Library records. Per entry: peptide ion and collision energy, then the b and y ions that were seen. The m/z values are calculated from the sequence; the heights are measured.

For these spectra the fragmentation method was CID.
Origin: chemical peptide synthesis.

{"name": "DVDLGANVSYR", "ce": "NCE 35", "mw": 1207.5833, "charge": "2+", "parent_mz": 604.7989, "peak_list": [[175.119, 0.019, "y1"], [215.103, 0.076, "b2"], [330.130, 0.352, "b3"], [338.182, 0.185, "y2"], [355.185, 0.009, "y6^2+"], [383.696, 0.007, "y7^2+"], [425.214, 0.366, "y3"], [440.238, 0.023, "y8^2+"], [443.214, 0.290, "b4"], [497.751, 0.258, "y9^2+"], [500.235, 0.134, "b5"], [524.283, 0.109, "y4"], [547.285, 0.032, "y10^2+"], [571.272, 0.185, "b6"], [638.326, 0.249, "y5"], [685.315, 0.058, "b7"], [709.363, 0.254, "y6"], [766.384, 1.000, "y7"], [784.384, 0.271, "b8"], [871.416, 0.157, "b9"], [879.468, 0.169, "y8"], [994.495, 0.286, "y9"], [1034.479, 0.039, "b10"], [1093.564, 0.001, "y10"]]}

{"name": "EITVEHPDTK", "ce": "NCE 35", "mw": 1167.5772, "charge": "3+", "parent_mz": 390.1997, "peak_list": [[147.113, 0.004, "y1"], [182.097, 0.001, "y3^2+"], [230.624, 0.003, "y4^2+"], [243.134, 0.007, "b2"], [248.160, 0.040, "y2"], [299.153, 0.037, "y5^2+"], [355.179, 0.069, "b6^2+"], [363.187, 0.009, "y3"], [363.674, 1.000, "y6^2+"], [413.209, 0.468, "y7^2+"], [443.250, 0.004, "b4"], [460.240, 0.005, "y4"], [461.219, 0.022, "b8^2+"], [463.733, 0.362, "y8^2+"], [520.275, 0.003, "y9^2+"], [572.293, 0.001, "b5"], [597.299, 0.001, "y5"], [709.352, 0.001, "b6"], [726.342, 0.001, "y6"]]}

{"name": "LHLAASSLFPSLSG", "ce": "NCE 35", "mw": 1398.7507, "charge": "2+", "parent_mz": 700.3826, "peak_list": [[251.150, 0.005, "b2"], [276.155, 0.017, "y3"], [363.187, 0.004, "y4"], [364.234, 0.013, "b3"], [435.271, 0.021, "b4"], [460.240, 0.718, "y5"], [470.766, 0.005, "b9^2+"], [506.309, 0.035, "b5"], [519.293, 0.012, "b10^2+"], [562.809, 0.030, "b11^2+"], [593.341, 0.054, "b6"], [607.309, 0.229, "y6"], [619.351, 0.272, "b12^2+"], [662.867, 0.235, "b13^2+"], [680.373, 0.021, "b7"], [720.393, 0.013, "y7"], [793.457, 0.176, "b8"], [807.425, 0.031, "y8"], [894.457, 0.033, "y9"], [940.525, 1.000, "b9"], [965.494, 0.019, "y10"], [1036.531, 0.007, "y11"], [1037.578, 0.019, "b10"], [1124.610, 0.046, "b11"], [1149.615, 0.007, "y12"], [1237.694, 0.031, "b12"]]}

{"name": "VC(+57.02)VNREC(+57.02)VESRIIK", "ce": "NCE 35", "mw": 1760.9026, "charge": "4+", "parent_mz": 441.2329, "peak_list": [[130.602, 0.027, "y2^2+"], [147.113, 0.067, "y1"], [177.132, 0.001, "y4^3+"], [187.144, 0.011, "y3^2+"], [206.143, 0.001, "y5^3+"], [249.157, 0.007, "y6^3+"], [260.106, 0.519, "b2"], [260.197, 0.519, "y2"], [265.195, 0.001, "y4^2+"], [282.180, 0.014, "y7^3+"], [308.711, 1.000, "y5^2+"], [315.163, 0.022, "b5^2+"], [335.523, 0.014, "y8^3+"], [359.175, 0.056, "b3"], [373.232, 0.043, "y6^2+"], [373.281, 0.043, "y3"], [378.538, 0.013, "y9^3+"], [379.684, 0.035, "b6^2+"], [422.766, 0.096, "y7^2+"], [430.571, 0.084, "y10^3+"], [459.700, 0.052, "b7^2+"], [463.884, 0.057, "b11^3+"], [473.218, 0.017, "b4"], [501.578, 0.032, "b12^3+"], [501.608, 0.032, "y12^3+"], [509.234, 0.051, "b8^2+"], [539.273, 0.094, "b13^3+"], [567.303, 0.038, "y9^2+"], [573.755, 0.175, "b9^2+"], [616.414, 0.050, "y5"], [617.271, 0.029, "b10^2+"], [629.319, 0.053, "b5"], [645.353, 0.025, "y10^2+"], [695.322, 0.028, "b11^2+"], [702.375, 0.172, "y11^2+"], [745.457, 0.084, "y6"], [751.864, 0.151, "b12^2+"], [751.909, 0.151, "y12^2+"], [758.361, 0.015, "b6"], [808.406, 0.004, "b13^2+"], [831.924, 0.001, "y13^2+"], [844.525, 0.008, "y7"], [918.392, 0.015, "b7"], [1004.556, 0.001, "y8"], [1017.460, 0.005, "b8"], [1133.598, 0.001, "y9"], [1146.503, 0.001, "b9"]]}

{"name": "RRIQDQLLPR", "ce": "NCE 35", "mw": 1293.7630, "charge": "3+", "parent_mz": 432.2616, "peak_list": [[136.589, 0.003, "y2^2+"], [157.108, 0.014, "b2^2+"], [175.119, 0.045, "y1"], [193.132, 0.003, "y3^2+"], [213.650, 0.012, "b3^2+"], [249.674, 0.003, "y4^2+"], [272.172, 0.097, "y2"], [277.680, 0.050, "b4^2+"], [313.210, 0.010, "b2"], [313.703, 0.010, "y5^2+"], [335.193, 1.000, "b5^2+"], [371.216, 0.004, "y6^2+"], [385.256, 0.111, "y3"], [399.222, 0.089, "b6^2+"], [426.294, 0.032, "b3"], [435.246, 0.002, "y7^2+"], [455.764, 0.117, "b7^2+"], [498.340, 0.211, "y4"], [512.307, 0.259, "b8^2+"], [554.352, 0.008, "b4"], [560.833, 0.043, "b9^2+"], [569.838, 0.048, "y9^2+"], [626.398, 0.397, "y5"], [669.379, 0.011, "b5"], [741.425, 0.019, "y6"], [797.438, 0.001, "b6"], [869.484, 0.005, "y7"], [910.522, 0.002, "b7"], [982.568, 0.010, "y8"], [1023.606, 0.001, "b8"]]}

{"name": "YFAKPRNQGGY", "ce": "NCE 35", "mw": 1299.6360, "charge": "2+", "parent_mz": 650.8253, "peak_list": [[182.081, 0.001, "y1"], [239.103, 0.005, "y2"], [296.124, 0.003, "y3"], [304.166, 0.001, "b5^2+"], [311.139, 0.192, "b2"], [382.176, 0.087, "b3"], [382.216, 0.087, "b6^2+"], [396.193, 0.006, "y7^2+"], [424.183, 0.007, "y4"], [439.238, 0.005, "b7^2+"], [460.241, 0.082, "y8^2+"], [495.759, 0.193, "y9^2+"], [503.267, 0.033, "b8^2+"], [510.271, 0.015, "b4"], [531.778, 0.022, "b9^2+"], [538.226, 0.025, "y5"], [560.288, 0.064, "b10^2+"], [569.294, 0.216, "y10^2+"], [607.324, 0.011, "b5"], [694.327, 0.022, "y6"], [763.425, 0.012, "b6"], [791.379, 1.000, "y7"], [877.468, 0.017, "b7"], [919.474, 0.106, "y8"], [990.512, 0.170, "y9"], [1005.526, 0.006, "b8"], [1062.548, 0.001, "b9"], [1119.569, 0.004, "b10"], [1137.580, 0.005, "y10"]]}

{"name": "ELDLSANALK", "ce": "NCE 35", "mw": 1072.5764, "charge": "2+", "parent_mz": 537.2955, "peak_list": [[243.134, 0.051, "b2"], [260.197, 0.056, "y2"], [302.177, 0.002, "y6^2+"], [331.234, 0.054, "y3"], [358.161, 0.047, "b3"], [416.232, 0.080, "y8^2+"], [445.277, 0.176, "y4"], [471.245, 0.054, "b4"], [516.314, 0.423, "y5"], [558.277, 0.019, "b5"], [603.346, 1.000, "y6"], [629.314, 0.011, "b6"], [716.430, 0.126, "y7"], [743.357, 0.005, "b7"], [814.394, 0.010, "b8"], [831.457, 0.281, "y8"], [927.478, 0.033, "b9"], [944.541, 0.001, "y9"]]}

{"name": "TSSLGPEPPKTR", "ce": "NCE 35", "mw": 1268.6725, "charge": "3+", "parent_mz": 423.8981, "peak_list": [[175.119, 0.002, "y1"], [189.087, 0.111, "b2"], [202.634, 0.001, "y3^2+"], [251.161, 0.001, "y4^2+"], [276.119, 0.012, "b3"], [276.167, 0.012, "y2"], [299.687, 0.071, "y5^2+"], [364.208, 0.002, "y6^2+"], [389.203, 0.022, "b4"], [441.246, 0.232, "y8^2+"], [446.225, 0.011, "b5"], [497.764, 0.160, "b10^2+"], [497.788, 0.160, "y9^2+"], [501.314, 0.005, "y4"], [541.304, 1.000, "y10^2+"], [548.288, 0.002, "b11^2+"], [584.820, 0.092, "y11^2+"], [598.367, 0.010, "y5"], [672.320, 0.005, "b7"], [727.410, 0.001, "y6"], [824.462, 0.001, "y7"], [881.484, 0.001, "y8"]]}

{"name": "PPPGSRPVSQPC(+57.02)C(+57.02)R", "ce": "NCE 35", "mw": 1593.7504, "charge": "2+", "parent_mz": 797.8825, "peak_list": [[292.166, 0.005, "b3"], [335.150, 0.051, "y2"], [345.190, 0.052, "b7^2+"], [349.187, 0.009, "b4"], [394.724, 0.006, "b8^2+"], [436.219, 0.028, "b5"], [438.240, 0.009, "b9^2+"], [495.180, 0.058, "y3"], [502.226, 0.012, "y8^2+"], [502.270, 0.012, "b10^2+"], [580.277, 0.023, "y9^2+"], [592.233, 0.466, "y4"], [592.320, 0.466, "b6"], [623.793, 0.032, "y10^2+"], [630.811, 0.011, "b12^2+"], [652.303, 0.021, "y11^2+"], [700.830, 0.598, "y12^2+"], [710.827, 0.043, "b13^2+"], [720.292, 0.073, "y5"], [749.356, 0.626, "y13^2+"], [788.441, 1.000, "b8"], [807.324, 0.105, "y6"], [875.473, 0.014, "b9"], [906.392, 0.102, "y7"], [1003.445, 0.908, "y8"], [1003.532, 0.908, "b10"], [1100.585, 0.012, "b11"], [1159.546, 0.005, "y9"], [1246.578, 0.002, "y10"], [1260.615, 0.016, "b12"], [1400.652, 0.039, "y12"], [1420.646, 0.027, "b13"], [1497.705, 0.003, "y13"]]}

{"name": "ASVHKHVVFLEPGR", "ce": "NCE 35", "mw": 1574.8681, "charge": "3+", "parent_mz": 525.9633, "peak_list": [[159.076, 0.008, "b2"], [165.100, 0.004, "y3^2+"], [175.119, 0.028, "y1"], [198.106, 0.002, "b4^2+"], [229.622, 0.002, "y4^2+"], [232.140, 0.013, "y2"], [258.145, 0.010, "b3"], [262.153, 0.008, "b5^2+"], [286.164, 0.013, "y5^2+"], [329.193, 0.467, "y3"], [330.682, 0.090, "b6^2+"], [359.698, 0.075, "y6^2+"], [380.217, 0.376, "b7^2+"], [395.204, 0.091, "b4"], [409.232, 0.039, "y7^2+"], [458.236, 0.378, "y4"], [503.285, 0.334, "b9^2+"], [527.296, 0.002, "y9^2+"], [559.827, 0.229, "b10^2+"], [571.320, 0.479, "y5"], [591.343, 0.117, "y10^2+"], [624.348, 0.243, "b11^2+"], [659.873, 0.258, "y11^2+"], [660.358, 0.258, "b6"], [672.875, 0.057, "b12^2+"], [701.385, 0.031, "b13^2+"], [709.407, 0.080, "y12^2+"], [718.388, 1.000, "y6"], [752.923, 0.020, "y13^2+"], [759.426, 0.123, "b7"], [817.457, 0.296, "y7"], [858.494, 0.061, "b8"], [916.525, 0.026, "y8"], [1005.563, 0.010, "b9"], [1053.584, 0.019, "y9"], [1118.647, 0.002, "b10"], [1181.679, 0.002, "y10"], [1247.690, 0.002, "b11"]]}

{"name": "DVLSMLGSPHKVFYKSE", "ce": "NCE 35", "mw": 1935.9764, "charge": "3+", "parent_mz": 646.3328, "peak_list": [[215.103, 0.079, "b2"], [235.092, 0.013, "y2"], [328.187, 0.041, "b3"], [337.163, 0.001, "y5^2+"], [363.187, 0.027, "y3"], [386.697, 0.006, "y6^2+"], [415.219, 0.058, "b4"], [450.745, 0.045, "y7^2+"], [519.258, 0.043, "b10^2+"], [519.274, 0.043, "y8^2+"], [526.251, 0.084, "y4"], [546.259, 0.037, "b5"], [567.801, 0.125, "y9^2+"], [583.305, 0.053, "b11^2+"], [611.317, 0.163, "y10^2+"], [632.840, 0.217, "b12^2+"], [639.828, 0.005, "y11^2+"], [659.343, 0.053, "b6"], [673.319, 0.153, "y5"], [696.370, 0.375, "y12^2+"], [706.374, 0.055, "b13^2+"], [716.365, 0.045, "b7"], [761.890, 0.338, "y13^2+"], [772.388, 0.094, "y6"], [787.905, 0.018, "b14^2+"], [803.397, 0.028, "b8"], [805.406, 0.938, "y14^2+"], [851.953, 0.047, "b15^2+"], [861.948, 1.000, "y15^2+"], [895.469, 0.066, "b16^2+"], [900.450, 0.015, "b9"], [900.483, 0.015, "y7"], [911.482, 0.003, "y16^2+"], [1037.508, 0.018, "b10"], [1037.542, 0.018, "y8"], [1134.594, 0.006, "y9"], [1165.603, 0.002, "b11"], [1221.626, 0.001, "y10"], [1264.672, 0.001, "b12"], [1278.648, 0.001, "y11"], [1391.732, 0.001, "y12"], [1411.740, 0.001, "b13"], [1574.804, 0.001, "b14"]]}

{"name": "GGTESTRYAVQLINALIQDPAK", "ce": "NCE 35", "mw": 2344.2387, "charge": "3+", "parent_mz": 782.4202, "peak_list": [[315.203, 0.238, "y3"], [345.140, 0.003, "b4"], [345.164, 0.003, "b7^2+"], [428.250, 0.005, "y8^2+"], [430.230, 0.396, "y4"], [432.173, 0.011, "b5"], [462.215, 0.024, "b9^2+"], [511.749, 0.037, "b10^2+"], [533.220, 0.003, "b6"], [541.814, 0.026, "y10^2+"], [558.288, 0.450, "y5"], [575.778, 0.178, "b11^2+"], [598.356, 0.024, "y11^2+"], [632.320, 0.748, "b12^2+"], [662.385, 0.062, "y12^2+"], [671.372, 0.568, "y6"], [688.862, 0.387, "b13^2+"], [689.321, 0.428, "b7"], [711.919, 0.023, "y13^2+"], [745.884, 0.191, "b14^2+"], [784.456, 0.003, "y7"], [828.970, 0.190, "y15^2+"], [837.944, 0.833, "b16^2+"], [852.385, 0.025, "b8"], [855.493, 0.163, "y8"], [894.486, 0.705, "b17^2+"], [907.020, 0.008, "y16^2+"], [923.422, 0.049, "b9"], [958.515, 1.000, "b18^2+"], [969.536, 0.680, "y9"], [1001.060, 0.009, "y18^2+"], [1016.029, 0.341, "b19^2+"], [1022.490, 0.142, "b10"], [1064.555, 0.017, "b20^2+"], [1065.581, 0.035, "y19^2+"], [1082.620, 0.119, "y10"], [1100.074, 0.255, "b21^2+"], [1144.616, 0.004, "y21^2+"], [1150.549, 0.081, "b11"], [1195.704, 0.046, "y11"], [1263.633, 0.068, "b12"], [1323.763, 0.015, "y12"], [1376.717, 0.079, "b13"], [1490.760, 0.005, "b14"], [1561.797, 0.011, "b15"]]}

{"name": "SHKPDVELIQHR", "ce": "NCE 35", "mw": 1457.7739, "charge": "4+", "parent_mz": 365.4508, "peak_list": [[113.053, 0.002, "b2^2+"], [118.403, 0.003, "b3^3+"], [147.417, 0.022, "y3^3+"], [156.593, 0.052, "y2^2+"], [175.119, 0.165, "y1"], [177.100, 0.003, "b3^2+"], [185.112, 0.070, "y4^3+"], [189.096, 0.007, "b5^3+"], [220.622, 0.034, "y3^2+"], [222.119, 0.005, "b6^3+"], [225.098, 0.180, "b2"], [265.133, 0.015, "b7^3+"], [277.164, 0.071, "y4^2+"], [283.140, 0.170, "b5^2+"], [298.843, 0.024, "y7^3+"], [312.178, 0.562, "y2"], [332.674, 0.090, "b6^2+"], [333.706, 0.102, "y5^2+"], [337.186, 0.069, "y8^3+"], [340.522, 0.050, "b9^3+"], [353.193, 0.175, "b3"], [369.537, 0.016, "y9^3+"], [383.208, 0.051, "b10^3+"], [397.196, 0.240, "b7^2+"], [398.227, 0.123, "y6^2+"], [412.235, 0.250, "y10^3+"], [428.895, 0.051, "b11^3+"], [440.236, 0.902, "y3"], [447.761, 0.223, "y7^2+"], [450.246, 0.073, "b4"], [453.738, 1.000, "b8^2+"], [457.921, 0.189, "y11^3+"], [505.275, 0.050, "y8^2+"], [510.280, 0.256, "b9^2+"], [553.320, 0.080, "y4"], [553.801, 0.080, "y9^2+"], [565.273, 0.027, "b5"], [574.309, 0.051, "b10^2+"], [664.341, 0.020, "b6"], [666.405, 0.037, "y5"], [686.378, 0.005, "y11^2+"], [793.384, 0.031, "b7"], [795.447, 0.011, "y6"], [906.468, 0.028, "b8"], [1019.552, 0.003, "b9"]]}